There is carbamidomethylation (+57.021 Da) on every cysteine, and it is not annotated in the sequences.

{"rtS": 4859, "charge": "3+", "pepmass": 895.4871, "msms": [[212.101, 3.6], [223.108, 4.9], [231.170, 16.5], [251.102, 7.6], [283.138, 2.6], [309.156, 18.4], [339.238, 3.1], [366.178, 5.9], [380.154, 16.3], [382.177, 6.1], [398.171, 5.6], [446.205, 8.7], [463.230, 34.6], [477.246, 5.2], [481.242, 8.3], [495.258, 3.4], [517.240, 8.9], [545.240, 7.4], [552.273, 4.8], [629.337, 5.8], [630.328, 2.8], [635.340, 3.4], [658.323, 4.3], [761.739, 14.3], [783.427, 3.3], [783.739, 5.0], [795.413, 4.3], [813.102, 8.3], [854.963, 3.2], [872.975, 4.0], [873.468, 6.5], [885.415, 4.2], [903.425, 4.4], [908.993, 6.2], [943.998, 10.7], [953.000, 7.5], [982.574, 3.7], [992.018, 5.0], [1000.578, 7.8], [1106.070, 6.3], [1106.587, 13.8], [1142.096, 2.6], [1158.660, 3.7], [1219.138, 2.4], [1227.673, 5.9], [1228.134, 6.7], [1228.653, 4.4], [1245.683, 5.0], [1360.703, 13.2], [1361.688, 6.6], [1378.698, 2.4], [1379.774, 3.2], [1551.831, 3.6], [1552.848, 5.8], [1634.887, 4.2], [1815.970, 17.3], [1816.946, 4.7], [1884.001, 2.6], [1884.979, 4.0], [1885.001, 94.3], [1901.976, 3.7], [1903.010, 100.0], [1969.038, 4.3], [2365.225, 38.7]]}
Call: YSFFLSSAPLKHPGLVASPPNATAVL (90%)
Formula: C127H194N30O34; Calculated mass: 2683.4374 Da; Mass error: +0.8 ppm; Share of listed intensity explained: 62%; Cleavages seen: 9 of 25; Species: Sordaria macrospora; Residues the ladder does not order: Y1-S2, S6-A8, P9-V16, P19-A24, V25-L26
Annotated peaks:
b18: 1903.010
b18-H2O: 1885.001
b23-H2O: 2365.225
PPN internal: 309.156
b17: 1815.970
y2: 231.170
b12-H2O: 1360.703
a4: 517.240
PPNAT internal: 481.242
b2: 251.102
b4: 545.240
b12-NH3: 1361.688
SFF internal: 382.177
b3: 398.171
b19-NH3++: 992.018
a2: 223.108
PPNATA internal: 552.273
b8: 903.425
b5: 658.323
b8-H2O: 885.415
b16++: 872.975
PN internal: 212.101
SFFL internal: 495.258
PLK internal: 339.238
a5: 630.328
PNA internal: 283.138
b24-NH3++: 1219.138

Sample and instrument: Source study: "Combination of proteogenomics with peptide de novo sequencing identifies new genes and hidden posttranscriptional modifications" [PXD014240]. The biological material was derived from Sordaria macrospora. Conditions of this sample: strain: R19027 (wild type); genotype: wild type; genome: PRJNA391581; material: mycelium; time: 7 days; medium: BMM liquid medium; method: trypsin digestion, pH 8. Protein digestion was performed with trypsin.